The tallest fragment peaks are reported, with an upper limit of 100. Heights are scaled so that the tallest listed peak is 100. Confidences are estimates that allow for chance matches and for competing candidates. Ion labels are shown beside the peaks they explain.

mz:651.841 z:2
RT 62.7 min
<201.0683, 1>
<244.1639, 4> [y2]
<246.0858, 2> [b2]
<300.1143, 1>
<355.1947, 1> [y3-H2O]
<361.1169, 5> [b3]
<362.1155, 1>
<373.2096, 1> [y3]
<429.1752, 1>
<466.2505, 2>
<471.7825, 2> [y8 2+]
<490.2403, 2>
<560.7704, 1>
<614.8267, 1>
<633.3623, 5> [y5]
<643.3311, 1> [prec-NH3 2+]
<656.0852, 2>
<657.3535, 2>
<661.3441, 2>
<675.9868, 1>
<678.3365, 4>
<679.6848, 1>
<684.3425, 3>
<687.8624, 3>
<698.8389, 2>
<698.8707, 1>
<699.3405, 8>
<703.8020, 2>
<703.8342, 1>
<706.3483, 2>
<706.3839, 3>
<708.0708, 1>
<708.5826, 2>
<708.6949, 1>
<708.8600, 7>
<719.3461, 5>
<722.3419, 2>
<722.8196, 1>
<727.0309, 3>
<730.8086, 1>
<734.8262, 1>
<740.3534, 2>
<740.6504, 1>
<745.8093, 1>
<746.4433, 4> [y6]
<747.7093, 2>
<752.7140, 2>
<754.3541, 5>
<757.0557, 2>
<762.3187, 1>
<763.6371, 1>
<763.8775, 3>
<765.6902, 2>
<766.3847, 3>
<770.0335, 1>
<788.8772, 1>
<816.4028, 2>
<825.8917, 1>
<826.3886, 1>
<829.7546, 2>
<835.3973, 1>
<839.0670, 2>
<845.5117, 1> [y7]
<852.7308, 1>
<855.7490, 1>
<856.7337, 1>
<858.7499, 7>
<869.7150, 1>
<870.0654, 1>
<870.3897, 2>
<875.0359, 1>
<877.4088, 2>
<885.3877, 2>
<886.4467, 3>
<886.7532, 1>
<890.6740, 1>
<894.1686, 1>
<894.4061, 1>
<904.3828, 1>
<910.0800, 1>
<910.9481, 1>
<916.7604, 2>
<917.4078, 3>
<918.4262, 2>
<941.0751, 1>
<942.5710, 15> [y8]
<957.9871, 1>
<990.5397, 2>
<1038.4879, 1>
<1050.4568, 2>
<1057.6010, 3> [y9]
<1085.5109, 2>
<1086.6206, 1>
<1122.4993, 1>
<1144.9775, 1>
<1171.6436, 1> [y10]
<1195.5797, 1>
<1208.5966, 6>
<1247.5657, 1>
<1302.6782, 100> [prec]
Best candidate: MNDPVIFLEPK
Probability: 90%
Also possible: none in contention
Modifications: none
Chemical formula: C60H95N13O17S
Calculated mass: 1301.6690 Da
Neutral mass: 1301.667 Da

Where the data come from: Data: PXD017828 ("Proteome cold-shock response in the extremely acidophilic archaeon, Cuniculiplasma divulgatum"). Taxon: Cuniculiplasma divulgatum. Recorded for this sample: strain: S5 (JCM 30642T); material: cells; medium: modified DSMZ medium 88. Cleaved with trypsin.